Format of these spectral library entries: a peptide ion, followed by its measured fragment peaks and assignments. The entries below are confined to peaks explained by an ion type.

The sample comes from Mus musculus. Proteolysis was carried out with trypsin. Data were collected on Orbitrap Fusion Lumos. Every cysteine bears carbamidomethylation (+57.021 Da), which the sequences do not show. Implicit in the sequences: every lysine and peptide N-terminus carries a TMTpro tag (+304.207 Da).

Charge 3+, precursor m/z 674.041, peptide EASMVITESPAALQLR
141.102	38	int. PA-CO
157.097	33	int. SP-CO
158.092	39	y1-NH3
167.081	42	int. SP-H2O
169.097	58	int. PA
175.118	127	y1
185.091	74	int. SP
189.086	22	int. ES-CO
197.128	62	int. IT-H2O
199.071	33	int. ES-H2O
203.102	46	int. TE-CO
213.086	29	int. TE-H2O
215.138	46	int. IT
217.081	37	int. ES
231.097	68	int. TE
240.134	78	int. PAA
242.149	28	int. LQ
271.174	38	y2-NH3
288.202	32	y2
305.214	128	intact tag
318.129	23	int. TES
353.217	26	int. PAAL
389.181	38	int. ASMV
399.235	28	y3-NH3
416.260	43	y3
434.256	108	b1
481.275	34	int. PAALQ
505.293	104	b2
529.344	64	y4
564.330	28	a3
574.314	171	b3-H2O
592.325	479	b3
600.381	131	y5
671.418	167	y6
695.370	156	a4
705.355	182	b4-H2O
723.365	999	b4
751.445	44	y7-NH3
768.471	762	y7
794.439	74	a5
804.425	23	b5-H2O
822.433	754	b5
837.486	23	y8-H2O
855.503	466	y8
935.517	96	b6
966.533	55	y9-H2O
984.545	240	y9
1018.552	35	b7-H2O
1036.563	27	b7
1067.580	46	y10-H2O
1085.592	360	y10
1198.675	105	y11
Certainty: very high, 99%

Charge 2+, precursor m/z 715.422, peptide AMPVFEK
120.080	310	Imm-F
305.214	709	intact tag
348.256	278	a1
376.251	848	b1
451.319	999	y1
479.297	113	a2
507.291	457	b2
562.350	45	y2-H2O
580.361	131	y2
675.419	86	a4
703.413	132	b4
727.429	182	y3
822.482	65	a5
850.482	79	b5
923.551	365	y5
979.519	79	b6
1054.591	120	y6
Certainty: high, 95%